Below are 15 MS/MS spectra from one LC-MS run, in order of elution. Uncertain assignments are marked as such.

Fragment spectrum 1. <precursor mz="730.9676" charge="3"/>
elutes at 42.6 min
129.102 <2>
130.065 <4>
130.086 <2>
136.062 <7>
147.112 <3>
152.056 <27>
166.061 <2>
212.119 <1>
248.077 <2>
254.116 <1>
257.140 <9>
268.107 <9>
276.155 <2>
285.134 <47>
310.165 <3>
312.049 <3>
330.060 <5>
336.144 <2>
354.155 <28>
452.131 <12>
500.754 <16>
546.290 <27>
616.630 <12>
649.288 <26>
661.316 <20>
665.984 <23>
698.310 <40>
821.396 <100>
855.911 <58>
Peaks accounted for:
129.102 → y1-H2O
130.086 → y1-NH3
147.112 → y1
257.140 → a2
276.155 → y2
285.134 → b2
354.155 → b3-H3PO4
452.131 → b3
500.754 → y9(2+)
546.290 → y5
661.316 → y6
698.310 → precursor-H3PO4(3+)
821.396 → y15-H3PO4(2+)
Interpretation: FHS(ph)PSTTWS(ph)PNKDAAQEK
Match confidence: 65%
Alternative assignments: FHS(ph)PS(ph)TTWSPNKDAAQEK (prob. 15%); FHS(ph)PSTT(ph)WSPNKDAAQEK (prob. 5%); another sequence or form (prob. 15%)
Species: Mus musculus

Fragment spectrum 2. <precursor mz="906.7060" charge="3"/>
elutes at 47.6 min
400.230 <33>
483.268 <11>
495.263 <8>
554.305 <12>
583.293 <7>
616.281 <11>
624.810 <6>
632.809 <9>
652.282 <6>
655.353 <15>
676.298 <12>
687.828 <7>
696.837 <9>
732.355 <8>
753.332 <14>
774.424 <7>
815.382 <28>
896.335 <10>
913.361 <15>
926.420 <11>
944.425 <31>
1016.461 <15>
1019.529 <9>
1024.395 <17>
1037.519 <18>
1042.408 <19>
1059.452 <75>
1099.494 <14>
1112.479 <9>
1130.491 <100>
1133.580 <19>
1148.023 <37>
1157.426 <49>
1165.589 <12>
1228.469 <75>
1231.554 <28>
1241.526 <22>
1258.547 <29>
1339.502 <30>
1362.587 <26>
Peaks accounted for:
400.230 → y3
483.268 → y4-H3PO4
554.305 → y5-H3PO4
616.281 → b12(2+)
632.809 → b13-H3PO4(2+)
652.282 → y5
655.353 → y6-H3PO4
696.837 → b14-H3PO4(2+)
732.355 → b15-H3PO4(2+)
753.332 → y6
815.382 → y7-H3PO4
896.335 → y7-NH3
913.361 → y7
944.425 → y8-H3PO4
1016.461 → b10
1019.529 → b11-H3PO4
1024.395 → y8-H2O
1042.408 → y8
1059.452 → y9-H3PO4
1099.494 → b11-H2O
1130.491 → y10-H3PO4
1133.580 → b12-H3PO4
1148.023 → y21-H3PO4(2+)
1157.426 → y9
1228.469 → y10
1231.554 → b12
1258.547 → y11-H3PO4
1339.502 → y11-NH3
1362.587 → b13
Interpretation: SGT(ph)PPRPGSVTNMQADEC(cam)TAT(ph)PQR
Match confidence: 80%
Alternative assignments: S(ph)GTPPRPGSVTNMQADEC(cam)TAT(ph)PQR (prob. 15%)
Species: Mus musculus

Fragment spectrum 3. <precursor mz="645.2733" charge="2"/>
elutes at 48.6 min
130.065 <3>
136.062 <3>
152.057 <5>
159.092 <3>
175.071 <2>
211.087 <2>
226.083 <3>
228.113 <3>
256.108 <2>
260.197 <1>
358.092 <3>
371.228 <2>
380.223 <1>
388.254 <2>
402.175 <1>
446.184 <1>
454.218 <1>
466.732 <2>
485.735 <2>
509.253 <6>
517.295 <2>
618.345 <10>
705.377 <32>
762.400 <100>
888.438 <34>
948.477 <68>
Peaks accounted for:
159.092 → immonium W
175.071 → b2
260.197 → y2
371.228 → y3-NH3
388.254 → y3
509.253 → y9-H3PO4(2+)
517.295 → y4
618.345 → y5
705.377 → y6
762.400 → y7
948.477 → y8
Interpretation: SSS(ph)WGSTEQLK
Match confidence: 95%
Alternative assignments: nothing close
Species: Mus musculus

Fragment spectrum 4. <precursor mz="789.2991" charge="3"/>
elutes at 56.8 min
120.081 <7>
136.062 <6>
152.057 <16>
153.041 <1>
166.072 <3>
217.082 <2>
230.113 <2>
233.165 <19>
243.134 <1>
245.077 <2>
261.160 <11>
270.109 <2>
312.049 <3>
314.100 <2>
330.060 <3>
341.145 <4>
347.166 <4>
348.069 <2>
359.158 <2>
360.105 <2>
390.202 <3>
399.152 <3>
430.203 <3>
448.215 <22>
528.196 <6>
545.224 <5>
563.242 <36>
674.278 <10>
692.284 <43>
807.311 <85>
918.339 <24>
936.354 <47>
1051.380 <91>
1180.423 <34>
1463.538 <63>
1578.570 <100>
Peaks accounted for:
120.081 → immonium F
217.082 → int ES
230.113 → int SAA
233.165 → a2
243.134 → int LE
245.077 → int DE
261.160 → b2
347.166 → y3
359.158 → int ESAA
360.105 → int DED
390.202 → b3
430.203 → y4-H2O
448.215 → y4
563.242 → y5
674.278 → y6-H2O
692.284 → y6
807.311 → y7
918.339 → y8-H2O
936.354 → y8
1051.380 → y9
1180.423 → y10
1463.538 → y13-H3PO4
1578.570 → y14-H3PO4
Interpretation: FLESAAADVS(ph)DEDEDEDTDGR
Match confidence: 80%
Alternative assignments: FLES(ph)AAADVSDEDEDEDTDGR (prob. 20%)
Species: Mus musculus

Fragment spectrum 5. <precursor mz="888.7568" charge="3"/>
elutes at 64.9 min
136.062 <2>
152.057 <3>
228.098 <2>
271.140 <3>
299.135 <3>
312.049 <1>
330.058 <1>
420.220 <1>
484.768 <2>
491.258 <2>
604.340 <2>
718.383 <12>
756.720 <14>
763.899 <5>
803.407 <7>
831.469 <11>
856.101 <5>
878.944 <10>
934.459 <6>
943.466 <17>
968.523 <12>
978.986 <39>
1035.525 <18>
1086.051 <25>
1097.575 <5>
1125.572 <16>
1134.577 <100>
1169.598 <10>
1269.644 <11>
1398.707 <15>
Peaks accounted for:
228.098 → b3-H3PO4
299.135 → b4-H3PO4
420.220 → y4
484.768 → y9(2+)
491.258 → y5
604.340 → y6
718.383 → y7
763.899 → y14(2+)
831.469 → y8
856.101 → precursor-H3PO4(3+)
878.944 → y16(2+)
934.459 → y17-H2O(2+)
943.466 → y17(2+)
968.523 → y9
978.986 → y18(2+)
1035.525 → y19(2+)
1086.051 → y20(2+)
1097.575 → y10
1125.572 → y21-H2O(2+)
1134.577 → y21(2+)
1269.644 → y12
1398.707 → y13
Interpretation: SAS(ph)APTLAETEKETAEHLNLAGTSR
Match confidence: 60%
Alternative assignments: S(ph)ASAPTLAETEKETAEHLNLAGTSR (prob. 35%)
Species: Mus musculus

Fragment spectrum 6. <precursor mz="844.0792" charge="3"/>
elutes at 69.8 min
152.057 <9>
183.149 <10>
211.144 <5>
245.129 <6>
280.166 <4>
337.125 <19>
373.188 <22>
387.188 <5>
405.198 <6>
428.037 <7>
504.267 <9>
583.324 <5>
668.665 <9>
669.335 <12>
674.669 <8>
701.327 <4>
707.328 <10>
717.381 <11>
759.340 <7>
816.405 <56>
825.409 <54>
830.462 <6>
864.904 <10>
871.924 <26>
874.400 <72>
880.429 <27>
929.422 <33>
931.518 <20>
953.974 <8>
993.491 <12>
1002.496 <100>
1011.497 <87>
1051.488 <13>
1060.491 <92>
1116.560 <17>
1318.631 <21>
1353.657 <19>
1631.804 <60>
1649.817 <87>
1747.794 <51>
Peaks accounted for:
183.149 → int PL-CO
211.144 → int PL
245.129 → int PF
280.166 → b3-H2O
373.188 → int PFQ
387.188 → y3-H2O
405.198 → y3
504.267 → y4
583.324 → int PLPFQ
669.335 → int PFQPQA
717.381 → y6
825.409 → y15-H3PO4(2+)
830.462 → y7
874.400 → y15(2+)
929.422 → y16-H2O(2+)
931.518 → y8
1011.497 → y18-H3PO4(2+)
1051.488 → y18-H2O(2+)
1060.491 → y18(2+)
1116.560 → y20-H3PO4(2+)
1353.657 → y12-H3PO4
1649.817 → y15-H3PO4
1747.794 → y15
Interpretation: VTPLPFQPQASS(ph)HETLNVVEEK
Match confidence: 55%
Alternative assignments: VTPLPFQPQAS(ph)SHETLNVVEEK (prob. 30%); another sequence or form (prob. 15%)
Species: Mus musculus

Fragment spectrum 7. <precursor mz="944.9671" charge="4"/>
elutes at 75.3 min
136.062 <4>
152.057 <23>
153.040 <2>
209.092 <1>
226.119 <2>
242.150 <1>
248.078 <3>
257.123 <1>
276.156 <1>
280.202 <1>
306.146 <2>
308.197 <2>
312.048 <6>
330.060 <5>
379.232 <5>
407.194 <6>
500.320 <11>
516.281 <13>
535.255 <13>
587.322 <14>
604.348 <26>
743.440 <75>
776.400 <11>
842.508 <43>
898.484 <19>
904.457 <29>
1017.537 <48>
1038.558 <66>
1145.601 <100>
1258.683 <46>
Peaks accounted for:
209.092 → b2-NH3
226.119 → b2
242.150 → int QI
257.123 → int QQ
276.156 → y2
306.146 → b3-NH3
308.197 → int PPL
379.232 → int PPLA
407.194 → y3
516.281 → b5-NH3
535.255 → y4
587.322 → b6-NH3
604.348 → b6
776.400 → y6
898.484 → b9-H3PO4
904.457 → y7
1017.537 → y8
1145.601 → y9
1258.683 → y10
Interpretation: QPPPLAPQS(ph)PQGGVLGGGSSNQQQQIQLQQLQMEK
Match confidence: 75%
Alternative assignments: QPPPLAPQSPQGGVLGGGS(ph)SNQQQQIQLQQLQMEK (prob. 10%); QPPPLAPQSPQGGVLGGGSS(ph)NQQQQIQLQQLQMEK (prob. 10%)
Species: Mus musculus

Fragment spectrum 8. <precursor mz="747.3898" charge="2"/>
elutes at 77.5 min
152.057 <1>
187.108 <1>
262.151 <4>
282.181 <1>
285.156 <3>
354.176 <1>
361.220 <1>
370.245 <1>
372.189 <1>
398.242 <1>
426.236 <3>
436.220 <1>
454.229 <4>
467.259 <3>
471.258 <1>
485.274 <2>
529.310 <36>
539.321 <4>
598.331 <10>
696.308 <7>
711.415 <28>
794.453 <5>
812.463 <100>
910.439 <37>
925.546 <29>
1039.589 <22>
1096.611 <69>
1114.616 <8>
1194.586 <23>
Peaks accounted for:
187.108 → b2
262.151 → y2
282.181 → b3-H2O
285.156 → int IGN
361.220 → y3
372.189 → int SIGN
398.242 → int IGNI
454.229 → b5-NH3
471.258 → b5
529.310 → y5
598.331 → y6-H3PO4
696.308 → y6
711.415 → y7-H3PO4
812.463 → y8-H3PO4
910.439 → y8
925.546 → y9-H3PO4
1039.589 → y10-H3PO4
1096.611 → y11-H3PO4
1194.586 → y11
Interpretation: VSIGNITLS(ph)PAVSR
Match confidence: 99%
Alternative assignments: nothing close
Species: Mus musculus

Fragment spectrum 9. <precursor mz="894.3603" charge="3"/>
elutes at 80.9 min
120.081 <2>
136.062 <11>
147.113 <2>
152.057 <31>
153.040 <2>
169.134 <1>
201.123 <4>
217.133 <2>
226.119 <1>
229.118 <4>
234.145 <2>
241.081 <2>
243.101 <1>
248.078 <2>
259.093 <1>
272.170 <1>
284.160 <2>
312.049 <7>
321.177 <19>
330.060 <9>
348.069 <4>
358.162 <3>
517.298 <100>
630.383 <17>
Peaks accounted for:
120.081 → immonium F
147.113 → y1
201.123 → a2
229.118 → b2
234.145 → y2
241.081 → int EE-H2O
259.093 → int EE
284.160 → int PVS
321.177 → y3
358.162 → b3
517.298 → y5
630.383 → y6
Interpretation: VEEEDTGDPFGFDS(ph)DDESLPVSSK
Match confidence: 50%
Alternative assignments: VEEEDTGDPFGFDSDDES(ph)LPVSSK (prob. 25%); VEEEDT(ph)GDPFGFDSDDESLPVSSK (prob. 10%)
Species: Mus musculus

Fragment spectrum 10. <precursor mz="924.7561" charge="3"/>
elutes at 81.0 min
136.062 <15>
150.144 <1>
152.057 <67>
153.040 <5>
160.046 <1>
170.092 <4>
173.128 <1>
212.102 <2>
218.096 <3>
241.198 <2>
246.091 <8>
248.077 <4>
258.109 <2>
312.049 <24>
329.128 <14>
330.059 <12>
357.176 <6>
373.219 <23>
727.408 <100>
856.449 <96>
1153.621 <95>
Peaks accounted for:
218.096 → a2
246.091 → b2
258.109 → int EQ
329.128 → b3-H2O
357.176 → int VEQ
373.219 → y3
727.408 → y6
856.449 → y7
1153.621 → y10
Interpretation: NMTVEQLLTGS(ph)PTS(ph)PTVEPEKPTR
Match confidence: 35%
Alternative assignments: NMT(ph)VEQLLTGSPTS(ph)PTVEPEKPTR (prob. 10%); NMT(ph)VEQLLTGS(ph)PTSPTVEPEKPTR (prob. 5%); another sequence or form (prob. 50%)

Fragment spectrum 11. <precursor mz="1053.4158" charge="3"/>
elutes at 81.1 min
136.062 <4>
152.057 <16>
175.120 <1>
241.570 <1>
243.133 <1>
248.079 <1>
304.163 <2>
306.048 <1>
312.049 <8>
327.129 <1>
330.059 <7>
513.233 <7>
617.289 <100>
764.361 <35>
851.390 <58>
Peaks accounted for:
175.120 → y1
304.163 → y2
327.129 → b3-H2O
513.233 → b5-H3PO4
617.289 → y5
764.361 → y6
851.390 → y7
Interpretation: ESQS(ph)VLIADGDGSEVS(ph)DEEEASFPSEER
Match confidence: 20%
Alternative assignments: ESQS(ph)VLIADGDGS(ph)EVSDEEEASFPSEER (prob. 10%); ES(ph)QSVLIADGDGSEVS(ph)DEEEASFPSEER (prob. 10%); ESQSVLIADGDGS(ph)EVS(ph)DEEEASFPSEER (prob. 5%); another sequence or form (prob. 55%)

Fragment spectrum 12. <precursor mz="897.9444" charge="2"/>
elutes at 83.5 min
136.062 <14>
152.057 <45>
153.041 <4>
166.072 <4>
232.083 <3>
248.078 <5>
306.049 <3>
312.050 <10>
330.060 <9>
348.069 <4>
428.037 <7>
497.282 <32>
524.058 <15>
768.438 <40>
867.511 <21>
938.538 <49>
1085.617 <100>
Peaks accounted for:
497.282 → y5
768.438 → y8
867.511 → y9
938.538 → y10
1085.617 → y11
Interpretation: S(ph)SGPTSLFAVTVAPPGAR
Match confidence: 30%
Alternative assignments: SSGPTS(ph)LFAVTVAPPGAR (prob. 25%); SSGPT(ph)SLFAVTVAPPGAR (prob. 20%); SS(ph)GPTSLFAVTVAPPGAR (prob. 15%)
Species: Mus musculus

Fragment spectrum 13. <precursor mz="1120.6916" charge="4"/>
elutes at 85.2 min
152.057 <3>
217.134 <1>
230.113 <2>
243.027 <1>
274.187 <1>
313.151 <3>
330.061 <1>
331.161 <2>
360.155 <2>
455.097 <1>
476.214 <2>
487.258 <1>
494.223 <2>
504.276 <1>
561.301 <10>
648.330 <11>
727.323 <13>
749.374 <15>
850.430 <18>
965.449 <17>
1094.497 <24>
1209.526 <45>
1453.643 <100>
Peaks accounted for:
230.113 → b2
274.187 → y2
313.151 → b3-H2O
331.161 → b3
360.155 → int PFD
476.214 → b4-H2O
487.258 → y4-NH3
494.223 → b4
504.276 → y4
561.301 → y5
648.330 → y6
727.323 → y13(2+)
749.374 → y7
850.430 → y8
965.449 → y9
1094.497 → y10
1209.526 → y11
1453.643 → y13
Interpretation: TQTYPTDWS(ph)DDESNNPFSSTDANGDSNPFDEDTTSGTEVR
Match confidence: 20%
Alternative assignments: TQTYPTDWSDDES(ph)NNPFSSTDANGDSNPFDEDTTSGTEVR (prob. 15%); TQTYPTDWSDDESNNPFS(ph)STDANGDSNPFDEDTTSGTEVR (prob. 15%); TQTYPTDWSDDESNNPFSS(ph)TDANGDSNPFDEDTTSGTEVR (prob. 15%); another sequence or form (prob. 35%)

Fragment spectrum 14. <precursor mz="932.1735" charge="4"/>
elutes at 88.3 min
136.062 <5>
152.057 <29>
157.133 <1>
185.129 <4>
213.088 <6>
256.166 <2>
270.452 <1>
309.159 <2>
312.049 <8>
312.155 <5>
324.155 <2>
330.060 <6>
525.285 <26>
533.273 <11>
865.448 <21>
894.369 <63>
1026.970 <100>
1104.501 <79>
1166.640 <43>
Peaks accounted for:
157.133 → a2
185.129 → b2
213.088 → int PD
256.166 → b3
312.155 → int VPD
525.285 → b10-H2O(2+)
533.273 → y4
894.369 → y7
1104.501 → y9
1166.640 → b11
Interpretation: LAALKDEPQTVPDVPSFGDS(ph)PPLS(ph)PIDMDTQER
Match confidence: 40%
Alternative assignments: LAALKDEPQTVPDVPS(ph)FGDSPPLS(ph)PIDMDTQER (prob. 10%); another sequence or form (prob. 50%)

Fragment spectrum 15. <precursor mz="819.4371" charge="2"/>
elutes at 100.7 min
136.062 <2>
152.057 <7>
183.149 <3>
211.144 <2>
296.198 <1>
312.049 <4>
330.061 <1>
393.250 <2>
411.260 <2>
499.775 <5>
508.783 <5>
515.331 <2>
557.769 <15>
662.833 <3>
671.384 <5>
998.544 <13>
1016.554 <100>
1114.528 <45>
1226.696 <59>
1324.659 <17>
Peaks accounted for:
183.149 → int LP-CO
211.144 → int LP
296.198 → b3-H2O
393.250 → b4-H2O
411.260 → b4
508.783 → y9-H3PO4(2+)
515.331 → y4
557.769 → y9(2+)
662.833 → y11(2+)
671.384 → y6-H3PO4
1016.554 → y9-H3PO4
1114.528 → y9
1226.696 → y11-H3PO4
1324.659 → y11
Interpretation: ISLPLPTFS(ph)SLNLR
Match confidence: 45%
Alternative assignments: ISLPLPTFSS(ph)LNLR (prob. 40%); ISLPLPT(ph)FSSLNLR (prob. 5%)
Species: Mus musculus

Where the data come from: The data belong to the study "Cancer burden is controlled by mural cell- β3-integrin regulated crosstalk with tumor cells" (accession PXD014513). The biological source of the sample is Mus musculus. Sample conditions: extract: TiO2 phosphopeptide enrichment. Enzymatic digestion was performed using trypsin. Data were collected on Q Exactive Plus.